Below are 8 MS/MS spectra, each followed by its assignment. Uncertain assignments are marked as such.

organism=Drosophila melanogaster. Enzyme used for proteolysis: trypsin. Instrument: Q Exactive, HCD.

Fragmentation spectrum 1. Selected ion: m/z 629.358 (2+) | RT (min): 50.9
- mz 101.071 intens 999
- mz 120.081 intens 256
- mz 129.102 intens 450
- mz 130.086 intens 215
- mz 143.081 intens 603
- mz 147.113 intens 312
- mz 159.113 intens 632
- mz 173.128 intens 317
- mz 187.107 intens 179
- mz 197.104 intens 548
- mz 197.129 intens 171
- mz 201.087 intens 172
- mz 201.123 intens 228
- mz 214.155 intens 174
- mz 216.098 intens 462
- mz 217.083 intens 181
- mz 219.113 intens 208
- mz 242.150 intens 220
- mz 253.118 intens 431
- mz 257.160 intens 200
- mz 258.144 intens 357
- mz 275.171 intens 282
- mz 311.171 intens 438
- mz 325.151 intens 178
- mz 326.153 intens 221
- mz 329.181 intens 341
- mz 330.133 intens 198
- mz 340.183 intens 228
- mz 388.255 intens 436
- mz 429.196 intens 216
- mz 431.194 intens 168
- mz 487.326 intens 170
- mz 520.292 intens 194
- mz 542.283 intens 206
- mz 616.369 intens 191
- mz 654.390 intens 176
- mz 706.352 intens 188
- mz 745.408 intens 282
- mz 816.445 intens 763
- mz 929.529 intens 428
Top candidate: ISQLAEEVIQK
Confidence in the match: very strong, 99%
Explained intensity: 54%
Species: Drosophila melanogaster
Matched peaks:
147.113,y1
275.171,y2
388.255,y3
487.326,y4
616.369,y5
745.408,y6
816.445,y7
929.529,y8
201.123,b2
329.181,b3
129.102,y1-H2O
130.086,y1-NH3
257.160,y2-H2O
258.144,y2-NH3
520.292,y9-H2O 2+
311.171,b3-H2O
173.128,a2
429.196,int AEEV
101.071,immonium Q

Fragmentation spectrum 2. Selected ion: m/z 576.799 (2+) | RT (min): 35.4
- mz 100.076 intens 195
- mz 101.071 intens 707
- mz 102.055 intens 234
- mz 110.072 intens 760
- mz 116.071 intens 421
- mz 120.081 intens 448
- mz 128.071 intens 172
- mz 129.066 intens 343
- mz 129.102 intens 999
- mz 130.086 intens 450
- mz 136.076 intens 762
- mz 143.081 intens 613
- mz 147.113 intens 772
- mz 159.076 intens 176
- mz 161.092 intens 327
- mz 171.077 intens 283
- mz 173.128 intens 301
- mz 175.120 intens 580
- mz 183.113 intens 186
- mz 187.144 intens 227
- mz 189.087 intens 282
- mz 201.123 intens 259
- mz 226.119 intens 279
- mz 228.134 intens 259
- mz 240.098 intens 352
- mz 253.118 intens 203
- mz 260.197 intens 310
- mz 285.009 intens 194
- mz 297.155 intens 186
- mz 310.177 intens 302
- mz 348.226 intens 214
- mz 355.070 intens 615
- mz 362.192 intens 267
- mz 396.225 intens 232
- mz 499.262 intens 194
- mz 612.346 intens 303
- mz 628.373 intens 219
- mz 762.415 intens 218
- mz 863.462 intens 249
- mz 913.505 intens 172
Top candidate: [-17.0265]-QQSTLTNHLK
Confidence in the match: strong, 90%
Explained intensity: 34%
Species: Drosophila melanogaster
Matched peaks:
147.113,y1
260.197,y2
612.346,y5
913.505,y8
240.098,b2
129.102,y1-H2O
130.086,y1-NH3
101.071,immonium Q
110.072,immonium H

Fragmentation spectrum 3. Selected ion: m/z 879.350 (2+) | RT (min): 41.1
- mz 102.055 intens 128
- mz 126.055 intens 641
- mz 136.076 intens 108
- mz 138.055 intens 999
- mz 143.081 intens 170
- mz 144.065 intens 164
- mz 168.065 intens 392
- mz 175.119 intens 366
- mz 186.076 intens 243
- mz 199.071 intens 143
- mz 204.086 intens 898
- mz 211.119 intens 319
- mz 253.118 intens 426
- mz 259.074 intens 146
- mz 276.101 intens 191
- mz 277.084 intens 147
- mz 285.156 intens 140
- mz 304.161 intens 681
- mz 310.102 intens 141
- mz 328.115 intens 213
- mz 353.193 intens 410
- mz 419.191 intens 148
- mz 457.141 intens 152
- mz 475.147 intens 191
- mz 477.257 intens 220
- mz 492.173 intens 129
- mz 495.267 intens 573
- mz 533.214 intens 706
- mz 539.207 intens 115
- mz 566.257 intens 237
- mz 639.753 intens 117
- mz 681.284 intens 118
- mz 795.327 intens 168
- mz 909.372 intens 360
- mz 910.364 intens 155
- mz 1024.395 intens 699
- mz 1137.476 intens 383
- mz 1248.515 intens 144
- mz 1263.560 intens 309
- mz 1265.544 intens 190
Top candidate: ESEM[+15.9949]QLDNNDFDER
Confidence in the match: very strong, 99%
Explained intensity: 35%
Species: Drosophila melanogaster
Matched peaks:
175.119,y1
304.161,y2
419.191,y3
566.257,y4
681.284,y5
795.327,y6
909.372,y7
1024.395,y8
1137.476,y9
1265.544,y10
1248.515,y10-NH3
199.071,b2-H2O
328.115,b3-H2O
475.147,b4-H2O
102.055,a1
492.173,int SEM[+15.9949]Q

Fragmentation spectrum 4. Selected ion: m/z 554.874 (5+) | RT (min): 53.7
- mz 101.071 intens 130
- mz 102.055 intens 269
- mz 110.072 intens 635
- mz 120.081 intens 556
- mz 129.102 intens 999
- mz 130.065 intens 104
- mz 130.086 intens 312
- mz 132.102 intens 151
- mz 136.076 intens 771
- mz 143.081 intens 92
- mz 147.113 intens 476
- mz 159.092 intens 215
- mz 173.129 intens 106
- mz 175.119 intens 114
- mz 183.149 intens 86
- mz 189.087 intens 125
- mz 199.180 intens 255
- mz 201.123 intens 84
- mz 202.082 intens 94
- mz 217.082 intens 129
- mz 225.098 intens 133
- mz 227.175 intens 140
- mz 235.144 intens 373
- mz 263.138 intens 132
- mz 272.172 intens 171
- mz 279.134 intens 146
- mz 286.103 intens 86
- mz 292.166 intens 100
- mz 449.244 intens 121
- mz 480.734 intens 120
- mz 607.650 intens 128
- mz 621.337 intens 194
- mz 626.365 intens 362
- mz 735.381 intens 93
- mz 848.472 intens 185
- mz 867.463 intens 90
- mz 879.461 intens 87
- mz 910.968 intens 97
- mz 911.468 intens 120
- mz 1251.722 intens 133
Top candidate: VYKEDDEASEESHPINWRPDLLK
Confidence in the match: weak, 60%
Alternatives: anything else [weak, 40%]
Matched peaks:
147.113,y1
1251.722,y10
626.365,y10 2+
910.968,y15 2+
607.650,y15 3+
263.138,b2
129.102,y1-H2O
130.086,y1-NH3
235.144,a2
189.087,int SE-CO
199.180,int LL-CO
217.082,int SE
225.098,int SH
227.175,int LL
292.166,int YK
102.055,immonium E
110.072,immonium H
136.076,immonium Y
159.092,immonium W
911.468,y15 2+ iso1

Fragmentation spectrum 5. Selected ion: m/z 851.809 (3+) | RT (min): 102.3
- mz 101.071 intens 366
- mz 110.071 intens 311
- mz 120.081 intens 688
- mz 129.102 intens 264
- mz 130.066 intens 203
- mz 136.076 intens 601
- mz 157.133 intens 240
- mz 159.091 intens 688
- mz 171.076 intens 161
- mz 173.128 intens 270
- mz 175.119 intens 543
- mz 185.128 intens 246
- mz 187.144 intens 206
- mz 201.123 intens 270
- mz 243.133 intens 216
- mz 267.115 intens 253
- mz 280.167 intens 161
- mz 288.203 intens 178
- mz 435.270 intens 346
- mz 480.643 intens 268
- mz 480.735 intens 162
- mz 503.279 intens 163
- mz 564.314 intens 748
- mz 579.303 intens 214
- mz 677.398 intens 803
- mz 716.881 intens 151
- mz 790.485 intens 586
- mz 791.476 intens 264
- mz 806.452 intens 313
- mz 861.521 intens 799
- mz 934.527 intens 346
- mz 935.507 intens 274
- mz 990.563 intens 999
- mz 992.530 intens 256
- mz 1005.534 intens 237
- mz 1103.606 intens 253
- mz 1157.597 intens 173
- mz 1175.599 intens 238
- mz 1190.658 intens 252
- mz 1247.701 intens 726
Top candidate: LAQTGVHVQASTLGSLEALLEFLR
Confidence in the match: very strong, 99%
Explained intensity: 62%
Matched peaks:
175.119,y1
288.203,y2
435.270,y3
564.314,y4
677.398,y5
790.485,y6
861.521,y7
990.563,y8
1247.701,y11
185.128,b2
806.452,b8
503.279,b10 2+
716.881,b15-H2O 2+
157.133,a2
173.128,int SL-CO
201.123,int SL
243.133,int LE
101.071,immonium Q
110.071,immonium H
120.081,immonium F

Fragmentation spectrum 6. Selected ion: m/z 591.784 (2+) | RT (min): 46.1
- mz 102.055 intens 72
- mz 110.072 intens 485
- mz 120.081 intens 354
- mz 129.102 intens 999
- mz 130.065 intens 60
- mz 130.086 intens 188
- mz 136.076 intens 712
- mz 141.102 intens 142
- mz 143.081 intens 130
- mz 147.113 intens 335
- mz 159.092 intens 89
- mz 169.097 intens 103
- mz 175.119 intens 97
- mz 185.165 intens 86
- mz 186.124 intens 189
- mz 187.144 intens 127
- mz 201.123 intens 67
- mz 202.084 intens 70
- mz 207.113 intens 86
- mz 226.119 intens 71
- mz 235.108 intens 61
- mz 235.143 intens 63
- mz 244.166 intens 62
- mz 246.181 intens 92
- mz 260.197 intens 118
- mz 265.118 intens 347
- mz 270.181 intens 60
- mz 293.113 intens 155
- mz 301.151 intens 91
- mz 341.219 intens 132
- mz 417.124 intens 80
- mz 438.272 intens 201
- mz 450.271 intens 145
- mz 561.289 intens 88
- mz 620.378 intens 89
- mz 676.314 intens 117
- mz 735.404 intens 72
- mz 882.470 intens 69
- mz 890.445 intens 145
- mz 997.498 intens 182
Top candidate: YETLDADDIK
Confidence in the match: strong, 90%
Explained intensity: 49%
Species: Drosophila melanogaster
Matched peaks:
147.113,y1
260.197,y2
561.289,y5
676.314,y6
890.445,y8
293.113,b2
129.102,y1-H2O
130.086,y1-NH3
265.118,a2
417.124,int DADD
102.055,immonium E
136.076,immonium Y

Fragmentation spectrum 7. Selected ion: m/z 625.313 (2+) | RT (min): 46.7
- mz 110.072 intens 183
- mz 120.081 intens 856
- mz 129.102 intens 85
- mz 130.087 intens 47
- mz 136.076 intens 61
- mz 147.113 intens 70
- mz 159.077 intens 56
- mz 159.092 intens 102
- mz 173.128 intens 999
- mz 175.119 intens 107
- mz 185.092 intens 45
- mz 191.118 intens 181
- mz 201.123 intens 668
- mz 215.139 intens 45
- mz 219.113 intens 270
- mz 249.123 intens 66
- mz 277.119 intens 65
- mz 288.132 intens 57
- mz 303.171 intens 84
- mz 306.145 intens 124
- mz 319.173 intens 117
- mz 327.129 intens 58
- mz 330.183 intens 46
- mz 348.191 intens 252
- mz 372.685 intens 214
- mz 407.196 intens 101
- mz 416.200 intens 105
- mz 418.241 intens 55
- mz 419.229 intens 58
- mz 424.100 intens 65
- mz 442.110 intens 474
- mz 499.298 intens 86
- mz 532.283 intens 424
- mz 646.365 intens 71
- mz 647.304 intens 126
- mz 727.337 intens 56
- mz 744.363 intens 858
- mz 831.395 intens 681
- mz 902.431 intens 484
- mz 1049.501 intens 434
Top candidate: SIFASPDNVSGR
Confidence in the match: very strong, 99%
Explained intensity: 83%
Species: Drosophila melanogaster
Matched peaks:
175.119,y1
319.173,y3
418.241,y4
532.283,y5
647.304,y6
744.363,y7
372.685,y7 2+
831.395,y8
416.200,y8 2+
902.431,y9
1049.501,y10
201.123,b2
348.191,b3
419.229,b4
727.337,y7-NH3
407.196,y8-H2O 2+
330.183,b3-H2O
173.128,a2
159.077,int AS
185.092,int SP
191.118,int FA-CO
219.113,int FA
288.132,int FAS-H2O
306.145,int FAS
327.129,int PDN
120.081,immonium F

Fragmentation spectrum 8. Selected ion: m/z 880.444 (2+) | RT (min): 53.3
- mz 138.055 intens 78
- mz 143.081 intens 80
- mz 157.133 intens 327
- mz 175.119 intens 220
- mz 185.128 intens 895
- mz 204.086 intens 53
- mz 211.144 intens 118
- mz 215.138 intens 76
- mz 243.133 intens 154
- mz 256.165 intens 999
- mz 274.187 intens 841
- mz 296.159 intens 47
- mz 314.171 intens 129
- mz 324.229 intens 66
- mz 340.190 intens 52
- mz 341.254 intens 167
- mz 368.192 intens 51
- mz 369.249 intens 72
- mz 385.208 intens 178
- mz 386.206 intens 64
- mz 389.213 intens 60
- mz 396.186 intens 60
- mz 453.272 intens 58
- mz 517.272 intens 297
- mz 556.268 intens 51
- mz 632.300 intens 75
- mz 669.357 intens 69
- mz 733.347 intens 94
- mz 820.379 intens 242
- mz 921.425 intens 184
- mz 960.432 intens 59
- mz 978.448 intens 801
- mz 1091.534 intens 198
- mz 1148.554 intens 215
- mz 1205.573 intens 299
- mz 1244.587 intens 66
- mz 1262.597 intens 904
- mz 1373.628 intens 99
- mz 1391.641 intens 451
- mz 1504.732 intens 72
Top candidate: LAALEGGGLGTSTDQDVR
Confidence in the match: very strong, 99%
Explained intensity: 93%
Species: Drosophila melanogaster
Matched peaks:
175.119,y1
274.187,y2
389.213,y3
517.272,y4
632.300,y5
733.347,y6
820.379,y7
921.425,y8
978.448,y9
1091.534,y10
1148.554,y11
1205.573,y12
1262.597,y13
1391.641,y14
1504.732,y15
185.128,b2
256.165,b3
369.249,b4
669.357,b8
960.432,y9-H2O
1244.587,y13-H2O
1373.628,y14-H2O
157.133,a2
341.254,a4
143.081,int AA
215.138,int LE-CO
243.133,int LE
296.159,int ALE-H2O
314.171,int ALE
385.208,int AALE